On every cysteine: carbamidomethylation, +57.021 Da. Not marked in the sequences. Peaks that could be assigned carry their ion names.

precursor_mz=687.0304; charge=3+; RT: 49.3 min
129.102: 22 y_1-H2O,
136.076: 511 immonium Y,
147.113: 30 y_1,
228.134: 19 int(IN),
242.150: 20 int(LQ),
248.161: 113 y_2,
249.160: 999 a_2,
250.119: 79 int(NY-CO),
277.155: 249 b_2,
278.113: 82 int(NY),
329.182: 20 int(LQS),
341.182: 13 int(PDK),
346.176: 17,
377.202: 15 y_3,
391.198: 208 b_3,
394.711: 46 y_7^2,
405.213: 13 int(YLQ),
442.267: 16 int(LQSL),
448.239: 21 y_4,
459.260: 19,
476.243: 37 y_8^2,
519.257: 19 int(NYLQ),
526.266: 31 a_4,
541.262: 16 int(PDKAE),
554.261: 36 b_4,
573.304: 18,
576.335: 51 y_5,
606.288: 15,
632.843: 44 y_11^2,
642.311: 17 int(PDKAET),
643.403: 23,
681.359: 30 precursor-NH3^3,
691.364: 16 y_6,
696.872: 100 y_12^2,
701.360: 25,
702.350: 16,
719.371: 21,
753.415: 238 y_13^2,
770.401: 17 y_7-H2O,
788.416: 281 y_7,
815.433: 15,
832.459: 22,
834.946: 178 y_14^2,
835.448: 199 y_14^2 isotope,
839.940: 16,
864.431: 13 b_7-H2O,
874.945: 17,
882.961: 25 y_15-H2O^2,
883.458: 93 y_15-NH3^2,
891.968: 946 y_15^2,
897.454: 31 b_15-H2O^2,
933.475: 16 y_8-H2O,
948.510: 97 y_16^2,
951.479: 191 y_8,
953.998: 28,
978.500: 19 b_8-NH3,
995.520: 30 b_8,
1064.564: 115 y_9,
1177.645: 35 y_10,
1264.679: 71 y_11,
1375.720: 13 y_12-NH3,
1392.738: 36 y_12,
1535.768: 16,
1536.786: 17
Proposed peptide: YINYLQSLLYPDKAETK
Confidence in the match: near certain
Mods: none | Monoisotopic mass: 2058.0674 Da | Error: +1.0 ppm | Share of listed intensity explained: 95% | Backbone bonds with an ion: 16 of 16 | Observed mass: 2058.069 Da

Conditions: Conditions of this sample: run type: standard. Ions fragmented via HCD. The peptides are synthetic standards.